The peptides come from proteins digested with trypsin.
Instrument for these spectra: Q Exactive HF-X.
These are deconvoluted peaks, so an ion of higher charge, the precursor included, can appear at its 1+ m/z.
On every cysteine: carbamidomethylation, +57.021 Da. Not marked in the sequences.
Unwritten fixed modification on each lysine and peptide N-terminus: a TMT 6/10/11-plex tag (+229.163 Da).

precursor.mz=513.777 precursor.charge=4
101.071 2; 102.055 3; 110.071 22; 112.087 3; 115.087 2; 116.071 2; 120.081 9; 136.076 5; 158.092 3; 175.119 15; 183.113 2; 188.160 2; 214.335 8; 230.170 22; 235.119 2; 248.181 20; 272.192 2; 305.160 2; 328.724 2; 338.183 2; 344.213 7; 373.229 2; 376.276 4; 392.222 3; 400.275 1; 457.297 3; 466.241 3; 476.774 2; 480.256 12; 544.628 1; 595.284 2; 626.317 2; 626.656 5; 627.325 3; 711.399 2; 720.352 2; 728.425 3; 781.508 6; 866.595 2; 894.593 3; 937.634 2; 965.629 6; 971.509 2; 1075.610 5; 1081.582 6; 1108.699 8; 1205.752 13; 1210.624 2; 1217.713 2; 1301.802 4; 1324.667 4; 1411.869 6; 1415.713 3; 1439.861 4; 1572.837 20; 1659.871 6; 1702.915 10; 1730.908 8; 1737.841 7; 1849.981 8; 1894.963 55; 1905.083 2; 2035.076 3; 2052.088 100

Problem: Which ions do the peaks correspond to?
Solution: y1 +R = 175.119 | y4 +SAF = 480.256 | y5 +D = 595.284 | y6++ +K = 476.774 | y7 +E = 1081.582 | y8 +E = 1210.624 | y9 +N = 1324.667 | y10++ +D = 720.352 | b1 +N = 344.213 | b2 +I = 457.297 | b4 +RD = 728.425 | b6 +NE = 971.509 | b9 +EKD = 1572.837 | b10 +S = 1659.871 | b11 +A = 1730.908 | y1-NH3 = 158.092 | y2-NH3 = 305.160 | b4-NH3 = 711.399 | a11 = 1702.915 | precursor = 2052.088 | imm E = 102.055 | imm R-NH3 = 112.087 | imm F = 120.081 | intact tag = 230.170

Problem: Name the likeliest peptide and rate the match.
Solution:
#1 NIRDNEEKDSAFR (confidence 99%)

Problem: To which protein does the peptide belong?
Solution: Transportin-1 (TNPO1, Q92973), residues 811 to 823; the same sequence is also encoded elsewhere (other genes: 1).

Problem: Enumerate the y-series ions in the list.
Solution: y1, y4, y5, y6, y7, y8, y9 and y10.

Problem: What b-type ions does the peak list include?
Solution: b1, b2, b4, b6, b9, b10 and b11.